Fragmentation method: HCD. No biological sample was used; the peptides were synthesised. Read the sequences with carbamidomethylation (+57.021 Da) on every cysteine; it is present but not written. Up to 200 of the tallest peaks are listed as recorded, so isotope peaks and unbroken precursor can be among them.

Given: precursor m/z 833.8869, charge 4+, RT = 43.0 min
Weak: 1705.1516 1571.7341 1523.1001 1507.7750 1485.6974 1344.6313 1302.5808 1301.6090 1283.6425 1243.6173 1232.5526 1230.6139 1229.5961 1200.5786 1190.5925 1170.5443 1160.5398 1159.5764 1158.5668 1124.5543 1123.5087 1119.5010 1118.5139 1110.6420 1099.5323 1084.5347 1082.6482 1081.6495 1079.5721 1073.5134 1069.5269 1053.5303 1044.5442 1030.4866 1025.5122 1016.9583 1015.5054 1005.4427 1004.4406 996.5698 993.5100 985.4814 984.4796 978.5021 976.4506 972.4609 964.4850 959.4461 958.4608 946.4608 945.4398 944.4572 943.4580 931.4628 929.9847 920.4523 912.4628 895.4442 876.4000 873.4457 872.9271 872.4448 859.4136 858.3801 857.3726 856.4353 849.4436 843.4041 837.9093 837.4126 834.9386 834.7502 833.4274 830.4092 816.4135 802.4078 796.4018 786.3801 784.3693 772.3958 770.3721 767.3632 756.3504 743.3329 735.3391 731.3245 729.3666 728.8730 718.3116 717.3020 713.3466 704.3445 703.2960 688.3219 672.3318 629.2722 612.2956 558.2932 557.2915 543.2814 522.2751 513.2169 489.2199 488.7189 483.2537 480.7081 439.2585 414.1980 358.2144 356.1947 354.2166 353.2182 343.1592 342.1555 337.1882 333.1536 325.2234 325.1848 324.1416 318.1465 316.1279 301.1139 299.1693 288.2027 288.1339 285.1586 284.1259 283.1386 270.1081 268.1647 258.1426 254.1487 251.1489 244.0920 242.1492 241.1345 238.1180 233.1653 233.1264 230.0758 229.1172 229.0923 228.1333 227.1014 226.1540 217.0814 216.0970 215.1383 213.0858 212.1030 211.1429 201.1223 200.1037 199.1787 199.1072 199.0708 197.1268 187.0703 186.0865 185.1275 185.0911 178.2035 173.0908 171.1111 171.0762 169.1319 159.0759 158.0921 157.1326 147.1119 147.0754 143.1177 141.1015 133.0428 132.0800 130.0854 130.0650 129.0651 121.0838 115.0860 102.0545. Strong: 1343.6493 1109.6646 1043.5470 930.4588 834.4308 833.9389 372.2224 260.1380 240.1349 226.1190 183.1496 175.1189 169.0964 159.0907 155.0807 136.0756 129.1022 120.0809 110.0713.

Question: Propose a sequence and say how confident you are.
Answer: TWGFHNNFLDNNEATDINADLASRDEPQK, 99%

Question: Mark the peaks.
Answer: Imm-E = 102.0545; Imm-H = 110.0713; Imm-F = 120.0809; Imm-F isotope = 121.0838; y1-H2O = 129.1022; y1-NH3 = 130.0854; y1 = 147.1119; Imm-W = 159.0907; y2-NH3 = 258.1426; a2 = 260.1380; b2 = 288.1339; internal INA = 299.1693; internal NAD = 301.1139; internal GFH = 342.1555; internal LDN = 343.1592; y3 = 372.2224; internal DINA = 414.1980; y4-H2O = 483.2537; internal FHNN = 513.2169; y9++ = 522.2751; b5 = 629.2722; y12++ = 672.3318; y13++ = 728.8730; b6 = 743.3329; y6 = 772.3958; y14++ = 786.3801; b7 = 857.3726; b7 isotope = 858.3801; y7 = 859.4136; y16++ = 872.4448; y8-H2O = 912.4628; y8 = 930.4588; y8 isotope = 931.4628; b8 = 1004.4406; b8 isotope = 1005.4427; y9 = 1043.5470; y9 isotope = 1044.5442; b9-H2O = 1099.5323; y10 = 1158.5668; y10 isotope = 1159.5764; y11 = 1229.5961; b10 = 1232.5526; y12 = 1343.6493; y26-H2O++ = 1485.6974; y14 = 1571.7341

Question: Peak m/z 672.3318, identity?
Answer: m/z 672.3318 is due to y12++, that is, the last 12 residues (NADLASRDEPQK), charge 2+.

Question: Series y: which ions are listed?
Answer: y1, y3, y6, y7, y8, y9, y10, y11, y12, y13, y14 and y16.

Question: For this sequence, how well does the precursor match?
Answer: Compared with the calculated m/z (833.8855), the error amounts to +1.6 ppm.

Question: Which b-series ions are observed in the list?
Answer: b2, b5, b6, b7, b8 and b10.